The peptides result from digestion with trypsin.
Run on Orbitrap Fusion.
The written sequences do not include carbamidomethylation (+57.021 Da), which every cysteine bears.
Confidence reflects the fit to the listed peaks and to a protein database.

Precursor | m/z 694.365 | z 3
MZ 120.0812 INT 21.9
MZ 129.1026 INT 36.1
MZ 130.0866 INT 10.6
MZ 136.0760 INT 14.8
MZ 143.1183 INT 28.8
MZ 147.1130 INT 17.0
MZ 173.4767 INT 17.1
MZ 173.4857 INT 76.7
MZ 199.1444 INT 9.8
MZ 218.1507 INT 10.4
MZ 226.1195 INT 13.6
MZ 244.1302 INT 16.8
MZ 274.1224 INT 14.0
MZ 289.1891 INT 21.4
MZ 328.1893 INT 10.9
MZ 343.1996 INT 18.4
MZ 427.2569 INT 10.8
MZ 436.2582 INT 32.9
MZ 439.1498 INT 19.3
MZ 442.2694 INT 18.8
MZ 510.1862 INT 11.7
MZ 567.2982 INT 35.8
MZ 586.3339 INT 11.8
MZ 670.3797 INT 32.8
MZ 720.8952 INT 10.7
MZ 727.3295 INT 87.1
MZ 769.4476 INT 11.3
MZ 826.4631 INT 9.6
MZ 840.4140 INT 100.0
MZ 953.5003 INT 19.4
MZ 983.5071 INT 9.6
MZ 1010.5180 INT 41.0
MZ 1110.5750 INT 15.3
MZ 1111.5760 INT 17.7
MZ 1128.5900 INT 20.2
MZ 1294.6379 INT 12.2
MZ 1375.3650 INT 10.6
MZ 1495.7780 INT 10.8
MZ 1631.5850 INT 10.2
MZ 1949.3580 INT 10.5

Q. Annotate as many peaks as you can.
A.
y1 +K	147.1130
y2 +A	218.1507
y3 +A	289.1891
y4 +F	436.2582
y5 +M	567.2982
y6 +C	727.3295
y7 +L	840.4140
y8 +I	953.5003
y9 +G	1010.5180
y10 +T	1111.5760
b2 +DK	244.1302
b3 +V	343.1996
b4 +V	442.2694
b6 +LD	670.3797
b7 +V	769.4476
b8 +G	826.4631
b12	1128.5900
y1-18	129.1026
y1-17	130.0866
y13-18	1294.6379
b2-18	226.1195
b12-18	1110.5750
int(VV)	199.1444
int(LC)	274.1224
int(VLD)	328.1893
int(VVLD)	427.2569
int(CMF)	439.1498
int(CMFA)	510.1862
imm. F	120.0812

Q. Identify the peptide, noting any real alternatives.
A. DKVVLDVGSGTGILCMFAAK
Posterior probability: 0.99

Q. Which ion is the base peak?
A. That's y7 at m/z 840.4140, in other words the last 7 residues (LCMFAAK), charge 1+.

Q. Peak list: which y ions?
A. y1, y2, y3, y4, y5, y6, y7, y8, y9 and y10.

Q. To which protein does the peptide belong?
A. Protein arginine N-methyltransferase 1 (PRMT1, Q99873), residues 89 to 108.